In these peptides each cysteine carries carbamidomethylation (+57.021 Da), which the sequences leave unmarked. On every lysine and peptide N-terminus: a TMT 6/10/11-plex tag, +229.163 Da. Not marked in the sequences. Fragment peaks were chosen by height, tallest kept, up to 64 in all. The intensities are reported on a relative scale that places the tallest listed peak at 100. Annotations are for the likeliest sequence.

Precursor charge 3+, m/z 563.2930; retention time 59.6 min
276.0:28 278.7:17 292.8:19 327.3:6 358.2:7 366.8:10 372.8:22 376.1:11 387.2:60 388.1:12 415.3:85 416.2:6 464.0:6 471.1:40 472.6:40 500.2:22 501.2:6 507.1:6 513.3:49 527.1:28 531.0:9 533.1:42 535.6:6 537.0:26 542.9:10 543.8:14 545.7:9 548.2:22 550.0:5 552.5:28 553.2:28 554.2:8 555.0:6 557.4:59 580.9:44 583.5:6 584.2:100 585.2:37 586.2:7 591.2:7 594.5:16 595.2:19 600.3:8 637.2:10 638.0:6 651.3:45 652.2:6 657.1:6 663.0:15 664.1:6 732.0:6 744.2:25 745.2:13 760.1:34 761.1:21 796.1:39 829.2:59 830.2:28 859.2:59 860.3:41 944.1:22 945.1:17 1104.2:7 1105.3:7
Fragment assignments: y3 (387.2); y4 (500.2); y5 (663.0); y6 (732.0); y6++ (366.8); y7 (829.2); y7++ (415.3); y8 (944.1); y8++ (472.6); y9 (1104.2); y9++ (553.2); b2 (471.1); b3 (584.2); b4 (744.2); b4++ (372.8); b5 (859.2); b7++ (513.3); b8++ (595.2); b9++ (651.3); y9-H2O++ (543.8); precursor-H2O+++ (557.4); y3 isotope (388.1); y4 isotope (501.2); b3 isotope (585.2); y5 isotope (664.1); b4 isotope (745.2); y7 isotope (830.2); b5 isotope (860.3); y8 isotope (945.1)
Best match: QLICDPS[-18.0106]YIPDR [0.90]
Mods: dehydration on S7 | Chemical formula: C72[13C]4H119N18[15N]O22S | Cleavages seen: 8 of 11 | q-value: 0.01 | Species: Mus musculus | Residues whose order the peaks leave open: Q1-L2, P10-R12

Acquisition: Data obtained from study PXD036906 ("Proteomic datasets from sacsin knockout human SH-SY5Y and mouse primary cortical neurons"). The sample originates from Mus musculus. Proteins were cut into peptides with trypsin. The fragments were produced by CID. Low-resolution MS/MS; allow 0.5 m/z on fragment masses.